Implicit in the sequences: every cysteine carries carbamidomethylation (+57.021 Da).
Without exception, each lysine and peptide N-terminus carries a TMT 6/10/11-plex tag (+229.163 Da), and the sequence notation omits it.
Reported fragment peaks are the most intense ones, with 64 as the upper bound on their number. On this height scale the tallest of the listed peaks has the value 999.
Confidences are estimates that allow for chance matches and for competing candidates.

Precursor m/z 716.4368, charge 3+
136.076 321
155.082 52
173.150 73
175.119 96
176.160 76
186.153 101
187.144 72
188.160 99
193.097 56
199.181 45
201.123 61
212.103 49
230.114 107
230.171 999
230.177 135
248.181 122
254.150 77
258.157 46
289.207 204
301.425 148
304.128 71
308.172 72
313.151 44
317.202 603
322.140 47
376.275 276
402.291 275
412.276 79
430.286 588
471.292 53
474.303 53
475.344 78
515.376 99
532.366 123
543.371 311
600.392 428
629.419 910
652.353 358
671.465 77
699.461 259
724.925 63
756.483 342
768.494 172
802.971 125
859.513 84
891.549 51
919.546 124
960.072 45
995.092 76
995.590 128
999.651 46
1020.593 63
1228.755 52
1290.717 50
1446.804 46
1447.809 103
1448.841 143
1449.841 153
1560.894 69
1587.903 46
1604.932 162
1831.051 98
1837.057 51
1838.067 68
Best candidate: SLIGVGYTQTLRPGVK
Chance of being right: 99%
Alternatives: none
Mods: only the fixed ones
Elemental formula: C92[13C]8H169N23[15N]2O26
Monoisotopic mass: 2146.2880 Da
Precursor mass error: +0.3 ppm
Explained intensity: 76%
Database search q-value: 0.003
Protein's organism: Mus musculus
Cleavage: one end was not made by the enzyme
Order taken from the database: T10-R12
Assigned peaks: y1 +K at 376.28, y2 +V at 475.34, y3 +G at 532.37, y4 +P at 629.42, y7 +TLR at 999.65, y9 +TQ at 1228.76, y11 +GY at 1448.84, y11²⁺ at 724.93, y13 +GV at 1604.93, y13²⁺ at 802.97, y14²⁺ +I at 859.51, b1 +S at 317.20, b2 +L at 430.29, b3 +I at 543.37, b4 +G at 600.39, b5 +V at 699.46, b6 +G at 756.48, b7 +Y at 919.55, b8 +T at 1020.59, y5-NH3 at 768.49, y13-NH3 at 1587.90, b2-H2O at 412.28, a1 at 289.21, a2 at 402.29, a3 at 515.38, a5 at 671.47, a7 at 891.55, internal PG at 155.08, internal TQ-H2O at 212.10, internal TQ at 230.11, internal PGV at 254.15, internal GYT-H2O at 304.13, internal GYT at 322.14, immonium Y at 136.08, tag ion at 230.17, y11 M+1 at 1449.84

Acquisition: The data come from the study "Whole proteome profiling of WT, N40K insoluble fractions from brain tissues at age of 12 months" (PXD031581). Sample origin: Mus musculus. Experimental condition: run type: fraction series; material: hippocampus; time: 12 months of age; extract: RIPA-insoluble fraction (8 M urea, 2% SDS); tmt mix: wild type and N40K transgenic; fraction: 36. The digest was prepared with trypsin. Run on Q Exactive HF, fragmented with HCD.